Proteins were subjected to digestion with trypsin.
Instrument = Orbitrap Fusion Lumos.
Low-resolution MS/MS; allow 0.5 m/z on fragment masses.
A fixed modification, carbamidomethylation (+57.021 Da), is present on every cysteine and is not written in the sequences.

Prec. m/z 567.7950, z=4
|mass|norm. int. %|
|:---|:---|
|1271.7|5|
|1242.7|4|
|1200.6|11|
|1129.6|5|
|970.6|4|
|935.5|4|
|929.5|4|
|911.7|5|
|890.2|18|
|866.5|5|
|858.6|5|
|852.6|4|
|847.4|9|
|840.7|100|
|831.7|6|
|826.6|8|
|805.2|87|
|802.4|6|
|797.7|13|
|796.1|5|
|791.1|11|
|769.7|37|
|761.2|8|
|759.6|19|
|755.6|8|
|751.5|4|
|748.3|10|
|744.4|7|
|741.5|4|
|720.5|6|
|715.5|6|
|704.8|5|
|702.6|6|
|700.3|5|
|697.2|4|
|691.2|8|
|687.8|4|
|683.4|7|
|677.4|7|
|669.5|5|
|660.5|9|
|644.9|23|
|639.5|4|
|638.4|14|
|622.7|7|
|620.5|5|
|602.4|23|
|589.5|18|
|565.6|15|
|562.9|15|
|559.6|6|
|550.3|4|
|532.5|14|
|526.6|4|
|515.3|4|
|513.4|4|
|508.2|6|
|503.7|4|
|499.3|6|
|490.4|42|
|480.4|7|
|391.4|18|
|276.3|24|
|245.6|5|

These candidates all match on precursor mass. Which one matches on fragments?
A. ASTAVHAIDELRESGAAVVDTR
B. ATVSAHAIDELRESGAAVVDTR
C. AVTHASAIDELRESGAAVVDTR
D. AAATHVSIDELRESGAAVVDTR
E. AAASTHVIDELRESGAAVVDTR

Candidate C: AVTHASAIDELRESGAAVVDTR. In terms of matched b and y ions, the counts are 16 for A, 16 for B, 19 for C, 16 for D and 17 for E.

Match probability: 0.99
Fragment ions: 276.3 = y2 | 391.4 = y3 | 480.4 = b5 | 490.4 = y4 | 589.5 = y5 | 638.4 = b7 | 639.5 = b7 M+1 | 660.5 = y6 | 751.5 = b8 | 759.6 = y14++ | 769.7 = b15++ | 805.2 = b16++ | 840.7 = b17++ | 858.6 = y9-NH3 | 866.5 = b9 | 890.2 = b18++